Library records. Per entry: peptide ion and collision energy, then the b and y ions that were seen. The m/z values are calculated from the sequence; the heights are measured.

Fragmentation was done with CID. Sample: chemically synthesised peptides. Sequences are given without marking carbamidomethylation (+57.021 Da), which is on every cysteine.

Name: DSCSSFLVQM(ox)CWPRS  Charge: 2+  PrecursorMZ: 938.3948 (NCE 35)
262.151	1	y2
359.204	63	y3
363.097	2	b3
450.129	1	b4
537.161	2	b5
540.242	1	y8^2+
545.283	20	y4
670.318	2	y10^2+
684.229	5	b6
705.314	26	y5
713.834	2	y11^2+
757.350	4	y12^2+
797.313	21	b7
837.365	9	y13^2+
852.349	39	y6
880.881	3	y14^2+
885.873	23	b14^2+
896.382	53	b8
980.408	100	y7
1024.440	12	b9
1079.476	51	y8
1171.476	15	b10
1192.560	29	y9
1331.506	13	b11
1339.629	16	y10
1426.661	14	y11
1513.693	4	y12
1517.586	64	b12
1614.639	2	b13
1673.723	1	y13

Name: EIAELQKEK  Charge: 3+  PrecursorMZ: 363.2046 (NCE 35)
138.581	1	y2^2+
147.113	1	y1
202.629	3	y3^2+
243.134	1	b2
266.658	2	y4^2+
276.155	1	y2
314.171	1	b3
323.200	73	y5^2+
387.721	77	y6^2+
404.250	1	y3
423.240	100	y7^2+
443.214	1	b4
471.251	1	b8^2+
479.782	1	y8^2+
532.309	1	y4
556.298	1	b5
645.393	1	y5
684.356	1	b6
774.436	1	y6
812.451	1	b7
845.473	1	y7

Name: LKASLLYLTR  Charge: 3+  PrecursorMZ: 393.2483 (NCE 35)
121.597	1	b2^2+
157.115	2	b3^2+
175.119	14	y1
195.129	10	y3^2+
242.186	4	b2
257.173	2	b5^2+
276.661	100	y4^2+
313.223	1	b3
313.715	56	b6^2+
333.203	15	y5^2+
389.251	6	y3
389.745	1	y6^2+
395.247	1	b7^2+
400.255	2	b4
433.261	1	y7^2+
451.789	21	b8^2+
468.779	6	y8^2+
502.313	4	b9^2+
513.340	21	b5
532.827	5	y9^2+
552.314	83	y4
626.424	42	b6
665.398	1	y5
778.482	1	y6
789.487	9	b7
902.571	1	b8

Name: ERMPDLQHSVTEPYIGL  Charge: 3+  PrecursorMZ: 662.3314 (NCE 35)
189.123	2	y2
209.099	1	b3^2+
286.151	1	b2
302.207	4	y3
315.139	1	b5^2+
417.191	1	b3
465.271	1	y4
504.240	1	b8^2+
514.244	1	b4
547.756	1	b9^2+
558.290	1	y10^2+
562.324	17	y5
597.290	3	b10^2+
629.271	1	b5
647.814	2	b11^2+
691.366	1	y6
712.335	35	b12^2+
736.375	1	y13^2+
742.355	1	b6
760.862	3	b13^2+
792.414	1	y7
842.393	79	b14^2+
850.422	1	y15^2+
870.414	1	b7
898.935	100	b15^2+
927.446	32	b16^2+
928.472	8	y16^2+
978.514	1	y9
1007.473	1	b8
1094.505	1	b9
1115.573	1	y10
1193.573	1	b10
1294.621	1	b11
1423.663	1	b12

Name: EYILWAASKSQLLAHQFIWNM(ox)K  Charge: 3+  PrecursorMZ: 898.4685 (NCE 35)
293.113	5	b2
294.148	2	y2
354.181	2	y5^2+
406.197	8	b3
408.191	4	y3
491.744	2	y7^2+
519.281	3	b4
560.274	6	y8^2+
575.301	4	b10^2+
594.270	8	y4
595.792	7	y9^2+
639.330	12	b11^2+
652.334	5	y10^2+
695.872	2	b12^2+
705.361	5	b5
707.354	6	y5
752.414	8	b13^2+
772.906	4	y12^2+
776.398	9	b6
787.932	2	b14^2+
816.422	8	y13^2+
847.435	11	b7
854.423	31	y6
856.462	17	b15^2+
880.469	100	y14^2+
920.491	13	b16^2+
934.467	5	b8
982.482	9	y7
994.025	5	b17^2+
995.022	28	y17^2+
1050.568	15	b18^2+
1062.562	5	b9
1088.062	58	y18^2+
1119.540	12	y8
1149.594	3	b10
1190.578	8	y9
1200.629	5	b20^2+
1201.146	13	y20^2+
1277.652	2	b11
1282.678	4	y21^2+
1303.662	4	y10
1390.737	2	b12
1416.746	2	y11
1503.821	1	b13
1544.804	1	y12
1574.858	3	b14
1631.836	2	y13

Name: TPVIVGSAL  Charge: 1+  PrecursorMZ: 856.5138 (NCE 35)
290.171	1	y3
298.176	7	b3
347.193	1	y4
411.260	21	b4
446.261	15	y5
510.329	37	b5
559.345	12	y6
567.350	22	b6
654.382	19	b7
658.413	2	y7
725.419	100	b8
755.466	2	y8

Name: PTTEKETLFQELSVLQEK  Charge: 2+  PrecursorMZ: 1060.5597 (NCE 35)
300.155	1	b3
404.214	5	y3
429.198	7	b4
517.298	26	y4
524.271	2	b9^2+
537.295	1	y9^2+
557.293	12	b5
588.301	1	b10^2+
610.830	2	y10^2+
616.366	11	y5
652.822	3	b11^2+
667.372	1	y11^2+
686.336	16	b6
703.398	34	y6
709.364	2	b12^2+
782.417	1	y13^2+
787.383	13	b7
802.414	3	b14^2+
816.483	28	y7
846.464	16	y14^2+
900.467	46	b8
910.986	14	y15^2+
922.986	9	b16^2+
945.525	35	y8
961.509	22	y16^2+
987.507	22	b17^2+
1012.033	15	y17^2+
1047.536	31	b9
1073.584	22	y9
1175.594	25	b10
1220.652	100	y10
1304.637	24	b11
1333.736	34	y11
1417.721	36	b12
1434.784	59	y12
1504.753	13	b13
1563.826	54	y13
1603.821	37	b14
1691.921	17	y14
1716.905	30	b15
1820.964	3	y15
1844.964	12	b16
1922.012	1	y16
1974.007	2	b17

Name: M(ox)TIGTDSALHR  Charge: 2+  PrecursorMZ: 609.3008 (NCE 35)
175.119	5	y1
249.090	31	b2
292.169	1	y5^2+
312.178	17	y2
349.683	1	y6^2+
362.174	21	b3
400.206	2	y7^2+
419.196	4	b4
425.262	14	y3
428.717	4	y8^2+
485.259	26	y9^2+
496.299	10	y4
520.244	4	b5
522.245	3	b10^2+
535.783	5	y10^2+
583.331	43	y5
635.271	9	b6
698.358	23	y6
722.303	1	b7
793.340	1	b8
799.406	16	y7
856.427	100	y8
906.424	1	b9
969.511	24	y9
1043.483	14	b10
1070.559	2	y10

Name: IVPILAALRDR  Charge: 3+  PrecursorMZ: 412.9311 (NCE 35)
175.119	1	y1
213.160	11	b2
280.169	1	y4^2+
290.146	1	y2
310.213	1	b3
315.688	1	y5^2+
351.206	1	y6^2+
407.748	1	y7^2+
423.297	1	b4
464.290	1	y8^2+
474.324	1	b9^2+
512.817	100	y9^2+
531.837	1	b10^2+
536.381	1	b5
562.351	1	y10^2+
607.418	1	b6
814.489	1	y7

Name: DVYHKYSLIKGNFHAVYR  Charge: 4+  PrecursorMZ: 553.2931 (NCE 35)
175.119	3	y1
215.103	8	b2
215.111	8	b5^3+
219.129	1	y3^2+
254.648	1	y4^2+
258.116	1	b4^2+
269.466	1	b6^3+
298.477	1	b7^3+
322.164	1	b5^2+
323.177	11	y5^2+
336.171	1	b8^3+
338.182	10	y2
364.530	5	y9^3+
373.866	1	b9^3+
378.166	3	b3
396.711	6	y6^2+
402.224	10	y10^3+
403.695	4	b6^2+
416.564	1	b10^3+
435.571	2	b11^3+
437.251	36	y3
439.919	9	y11^3+
447.211	7	b7^2+
453.733	5	y7^2+
468.930	10	y12^3+
482.243	70	y8^2+
503.753	8	b8^2+
508.288	100	y4
515.225	14	b4
523.284	27	y13^3+
546.291	34	y9^2+
560.295	13	b9^2+
568.295	18	b14^3+
602.833	31	y10^2+
611.669	48	y15^3+
624.343	10	b10^2+
643.320	10	b5
645.347	16	y5
659.375	15	y11^2+
679.351	5	b17^3+
702.891	20	y12^2+
709.875	4	b12^2+
783.409	11	b13^2+
784.423	45	y13^2+
792.415	11	y6
806.383	4	b6
848.470	38	y14^2+
851.939	2	b14^2+
887.457	2	b15^2+
893.415	3	b7
906.458	5	y7
963.480	14	y8
998.531	1	y16^2+
1006.499	4	b8
1018.523	1	b17^2+
1091.574	2	y9
1119.583	5	b9
1204.659	1	y10
1247.678	1	b10
1317.743	1	y11
1404.775	1	y12

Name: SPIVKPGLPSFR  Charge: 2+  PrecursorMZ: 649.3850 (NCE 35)
185.092	1	b2
298.176	16	b3
322.187	1	y2
340.211	1	b7^2+
387.219	2	y7^2+
397.245	20	b4
409.219	1	y3
445.279	1	b9^2+
451.266	7	y8^2+
500.801	5	y9^2+
506.272	7	y4
525.340	5	b5
557.343	5	y10^2+
562.329	1	b11^2+
605.869	3	y11^2+
619.356	3	y5
622.392	3	b6
676.378	4	y6
679.414	1	b7
773.430	100	y7
792.498	3	b8
889.551	1	b9
901.525	33	y8
976.583	1	b10
1000.594	13	y9
1113.678	2	y10
1123.651	1	b11
1210.731	1	y11

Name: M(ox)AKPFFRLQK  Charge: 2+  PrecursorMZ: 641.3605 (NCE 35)
219.080	7	b2
275.171	1	y2
296.152	1	b5^2+
346.216	8	y5^2+
347.175	8	b3
388.255	3	y3
444.228	1	b4
447.736	2	b7^2+
468.277	7	y7^2+
504.278	1	b8^2+
532.324	20	y8^2+
544.357	8	y4
568.308	12	b9^2+
591.296	3	b5
691.425	4	y5
738.364	3	b6
838.493	4	y6
894.465	4	b7
935.546	100	y7
1007.549	5	b8
1063.641	2	y8
1134.678	2	y9
1135.608	2	b9

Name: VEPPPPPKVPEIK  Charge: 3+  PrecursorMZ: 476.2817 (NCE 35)
147.113	1	y1
195.123	1	y3^2+
229.118	13	b2
243.650	1	y4^2+
260.197	2	y2
293.184	1	y5^2+
326.171	1	b3
357.231	1	y6^2+
389.239	1	y3
405.758	1	y7^2+
421.742	1	b8^2+
454.284	1	y8^2+
471.276	1	b9^2+
486.292	1	y4
502.811	1	y9^2+
519.803	1	b10^2+
520.277	1	b5
551.337	1	y10^2+
584.324	2	b11^2+
585.361	1	y5
599.863	100	y11^2+
617.329	1	b6
640.866	1	b12^2+
664.385	1	y12^2+
713.456	1	y6
714.382	1	b7
810.508	1	y7
842.477	1	b8
941.545	1	b9
1004.614	1	y9